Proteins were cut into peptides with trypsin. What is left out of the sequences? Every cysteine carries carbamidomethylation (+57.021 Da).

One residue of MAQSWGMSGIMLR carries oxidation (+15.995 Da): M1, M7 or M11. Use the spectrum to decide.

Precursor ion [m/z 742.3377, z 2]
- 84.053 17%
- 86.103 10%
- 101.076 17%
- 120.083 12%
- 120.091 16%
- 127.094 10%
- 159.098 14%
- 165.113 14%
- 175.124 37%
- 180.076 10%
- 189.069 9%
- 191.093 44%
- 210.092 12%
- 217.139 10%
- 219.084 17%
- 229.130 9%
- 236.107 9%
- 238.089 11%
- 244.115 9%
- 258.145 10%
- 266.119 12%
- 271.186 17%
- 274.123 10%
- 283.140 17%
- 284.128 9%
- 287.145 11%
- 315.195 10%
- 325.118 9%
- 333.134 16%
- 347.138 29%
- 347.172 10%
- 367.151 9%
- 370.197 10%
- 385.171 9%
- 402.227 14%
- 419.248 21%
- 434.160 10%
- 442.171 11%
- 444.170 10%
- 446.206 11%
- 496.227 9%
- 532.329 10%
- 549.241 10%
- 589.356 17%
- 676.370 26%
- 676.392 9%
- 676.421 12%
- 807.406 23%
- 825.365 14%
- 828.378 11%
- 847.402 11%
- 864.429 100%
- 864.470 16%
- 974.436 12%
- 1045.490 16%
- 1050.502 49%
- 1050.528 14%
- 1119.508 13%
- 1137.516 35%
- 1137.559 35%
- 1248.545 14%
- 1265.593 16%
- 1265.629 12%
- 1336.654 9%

M1 fits b3 at 347.138, y8 at 864.429 and y10 at 1137.559; the alternative, M7, fails to. ion(s): b3 at 347.138, y8 at 864.429 and y10 at 1137.559 | fits: M1 | does not fit: M11. The peptide is M(+15.99)AQSWGMSGIMLR, with the modification on M1.

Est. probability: 0.99
Marked peaks: 175.12 = y1 | 419.25 = y3 | 532.33 = y4 | 589.36 = y5 | 676.39 = y6 | 807.41 = y7 | 864.43 = y8 | 1050.53 = y9 | 1137.56 = y10 | 1265.63 = y11 | 1336.65 = y12 | 219.08 = b2 | 347.14 = b3 | 434.16 = b4 | 271.19 = y2-NH3 | 402.23 = y3-NH3 | 847.40 = y8-NH3 | 1119.51 = y10-H2O | 1248.55 = y11-NH3 | 283.14 = b3-CH4SO | 258.15 = internal-SGI